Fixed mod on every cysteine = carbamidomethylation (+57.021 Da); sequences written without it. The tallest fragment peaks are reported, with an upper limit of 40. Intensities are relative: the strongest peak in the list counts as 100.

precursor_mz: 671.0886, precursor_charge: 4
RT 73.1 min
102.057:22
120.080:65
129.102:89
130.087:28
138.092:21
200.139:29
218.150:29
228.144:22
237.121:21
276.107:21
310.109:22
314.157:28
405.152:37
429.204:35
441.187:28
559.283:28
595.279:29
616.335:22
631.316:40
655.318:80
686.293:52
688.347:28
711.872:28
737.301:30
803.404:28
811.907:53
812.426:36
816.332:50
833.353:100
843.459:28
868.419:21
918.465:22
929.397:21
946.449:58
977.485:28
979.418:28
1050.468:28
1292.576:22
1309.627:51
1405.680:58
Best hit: IGGSNPCFIIAEIGQNHQGDIEIAK (good)
Modifications: only the fixed ones
Calculated mass: 2680.3279 Da
Precursor mass error: -1.0 ppm
Intensity explained: 57%
Bond coverage: 8 of 24
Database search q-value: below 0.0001
Precursor neutral mass: 2680.325 Da
Stretches of unproven order: I1-N5, P6-C7, A11-E12, G14-I23, A24-K25
Fragment annotation: [(218.150, "y2+"), (1309.627, "y12+"), (655.318, "y12++"), (711.872, "y13++"), (811.907, "y15++"), (429.204, "b5+"), (686.293, "b7+"), (833.353, "b8+"), (946.449, "b9+"), (129.102, "y1-H2O+"), (130.087, "y1-NH3+"), (1405.680, "y13-NH3+"), (803.404, "y15-NH3++"), (816.332, "b8-NH3+"), (200.139, "a3+"), (120.080, "immonium F")]

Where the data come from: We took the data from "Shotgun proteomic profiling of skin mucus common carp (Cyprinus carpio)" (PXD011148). Origin (species): Cyprinus carpio. The sample: material: skin mucus; treatment: Ichthyophthirius multifiliis exposure by cohabitation; time: 1 day post-exposure; group: exposed 1 day. Protease for the digest: trypsin. Data were collected on TripleTOF 5600.